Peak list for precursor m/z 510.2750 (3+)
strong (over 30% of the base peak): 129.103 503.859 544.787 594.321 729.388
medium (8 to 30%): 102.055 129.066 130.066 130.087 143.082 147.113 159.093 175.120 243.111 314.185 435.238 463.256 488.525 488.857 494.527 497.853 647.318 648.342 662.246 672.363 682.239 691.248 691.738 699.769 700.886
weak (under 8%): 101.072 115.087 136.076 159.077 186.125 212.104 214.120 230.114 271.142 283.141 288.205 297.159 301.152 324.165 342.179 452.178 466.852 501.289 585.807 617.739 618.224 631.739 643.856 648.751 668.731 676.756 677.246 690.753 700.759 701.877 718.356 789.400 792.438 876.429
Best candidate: AGGGVVYSGAHRELR (confidence 0.99)
Molecular formula: C65H105N23O20; Precursor mass error: +8.2 ppm; Cleavages seen: 9 of 14; Protein match: Acetolactate synthase (SAMN02745219_01104, A0A1M6E5E3); Precursor neutral mass: 1527.803 Da; Termini: one end was not made by the enzyme; Residues the ladder does not order: S8-E13
Explained peaks:
ion	m/z
a_2	101.07
imm E	102.06
b_2	129.07
imm Y	136.08
y_1	175.12
int GGV	214.12
b_4	243.11
int GGGV	271.14
y_2	288.21
a_5	314.19
b_5-18	324.17
b_5	342.18
y_8^2+	463.26
y_9^2+	544.79
y_10-17^2+	585.81
y_10^2+	594.32
y_11^2+	643.86
y_12^2+	672.36
y_14^2+	729.39

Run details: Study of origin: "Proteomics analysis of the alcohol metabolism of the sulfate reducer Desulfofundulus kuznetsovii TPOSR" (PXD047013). Sample source (organism): Desulfofundulus sp. TPOSR. The sample: strain: TPOSR (DSM 110707); genome: GCF_011393055.1; material: cells; treatment: methanol (20 mM) as electron donor; time: mid-exponential phase. Enzyme used for proteolysis: trypsin. MS/MS on Orbitrap Exploris 480, fragmentation by HCD.